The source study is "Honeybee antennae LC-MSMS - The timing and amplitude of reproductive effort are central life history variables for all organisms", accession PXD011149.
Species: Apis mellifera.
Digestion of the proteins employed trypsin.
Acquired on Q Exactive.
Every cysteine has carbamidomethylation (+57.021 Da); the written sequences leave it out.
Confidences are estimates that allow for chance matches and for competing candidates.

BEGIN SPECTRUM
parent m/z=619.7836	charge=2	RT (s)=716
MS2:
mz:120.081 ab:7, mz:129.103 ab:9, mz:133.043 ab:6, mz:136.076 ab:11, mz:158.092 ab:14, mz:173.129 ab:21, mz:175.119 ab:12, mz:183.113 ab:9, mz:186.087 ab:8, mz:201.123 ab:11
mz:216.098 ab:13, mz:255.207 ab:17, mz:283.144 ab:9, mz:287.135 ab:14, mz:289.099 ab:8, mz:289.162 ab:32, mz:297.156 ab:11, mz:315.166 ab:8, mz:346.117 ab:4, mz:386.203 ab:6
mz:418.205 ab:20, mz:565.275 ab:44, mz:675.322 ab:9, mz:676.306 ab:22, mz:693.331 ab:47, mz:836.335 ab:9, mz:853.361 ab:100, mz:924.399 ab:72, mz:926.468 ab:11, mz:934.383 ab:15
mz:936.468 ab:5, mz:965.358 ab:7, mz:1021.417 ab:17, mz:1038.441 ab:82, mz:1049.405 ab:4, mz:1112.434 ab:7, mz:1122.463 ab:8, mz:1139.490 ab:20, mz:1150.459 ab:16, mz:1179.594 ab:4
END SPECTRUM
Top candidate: VTNACQFEGGR [99%]
Modifications: only the fixed ones
Formula: C50H79N17O18S
Calculated mass: 1237.5510 Da
Error: +1.4 ppm
Share of listed intensity explained: 85%
Bonds covered: 9 of 10
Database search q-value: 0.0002
Peak annotations: y(7) (853.361); y(9) (1038.441); y(8) (924.399); y(6) (693.331); y(5) (565.275); y(3) (289.162); y(6)-17 (676.306); a(2) (173.129); y(10) (1139.490); y(4) (418.205); y(9)-17 (1021.417); internal TNA (287.135); y(1)-17 (158.092); internal TN (216.098); y(1) (175.119); b(2) (201.123); b(3)-18 (297.156); y(6)-18 (675.322); y(7)-17 (836.335); b(2)-18 (183.113); internal CQ (289.099); y(10)-17 (1122.463); b(3) (315.166); internal NA (186.087); Imm-F (120.081); b(4) (386.203); Imm-C(cam) (133.043); internal NAC (346.117)